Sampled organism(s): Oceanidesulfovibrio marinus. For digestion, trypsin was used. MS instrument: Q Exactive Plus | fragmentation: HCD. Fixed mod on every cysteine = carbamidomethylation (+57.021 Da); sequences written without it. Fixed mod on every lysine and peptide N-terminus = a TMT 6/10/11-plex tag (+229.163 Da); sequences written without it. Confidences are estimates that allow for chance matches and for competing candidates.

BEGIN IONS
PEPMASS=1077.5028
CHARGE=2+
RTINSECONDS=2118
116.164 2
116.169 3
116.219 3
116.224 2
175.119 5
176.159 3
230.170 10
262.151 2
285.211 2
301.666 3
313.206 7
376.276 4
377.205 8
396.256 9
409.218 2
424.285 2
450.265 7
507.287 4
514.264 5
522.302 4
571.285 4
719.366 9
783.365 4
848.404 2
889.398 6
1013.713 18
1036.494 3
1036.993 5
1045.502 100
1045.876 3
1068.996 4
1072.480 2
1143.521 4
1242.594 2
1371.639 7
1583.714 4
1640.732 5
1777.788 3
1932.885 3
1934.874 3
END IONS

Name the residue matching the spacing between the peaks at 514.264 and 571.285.
Delta = 57.021; match: glycine (G) (residue mass 57.021).

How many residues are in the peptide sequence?
Length: 16 residues.

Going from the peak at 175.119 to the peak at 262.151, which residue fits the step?
Peak-to-peak difference 87.032; matches serine (S), residue mass 87.032.

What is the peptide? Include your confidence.
M(+15.99)HGPDEVAFNCELFSR
Probability correct: 99%

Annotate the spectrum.
175.12: y1; 230.17: whole tag; 262.15: y2; 377.21: b1; 409.22: y3; 450.27: b2-CH4SO; 507.29: b3-CH4SO; 514.26: b2; 522.30: y4; 571.29: b3; 719.37: b5-CH4SO; 783.37: b5; 848.40: b6-CH4SO; 889.40: y15++; 1045.50: p-CH4SO++; 1069.00: p-NH3++; 1072.48: y8; 1143.52: y9; 1242.59: y10; 1371.64: y11; 1583.71: y13; 1640.73: y14; 1777.79: y15

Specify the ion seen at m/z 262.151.
m/z 262.151 is due to y2, that is, the last 2 residues (SR), charge 1+.

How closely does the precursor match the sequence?
Theory gives m/z 1077.5009; the error is then +1.7 ppm.

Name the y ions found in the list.
y1, y2, y3, y4, y8, y9, y10, y11, y13, y14 and y15.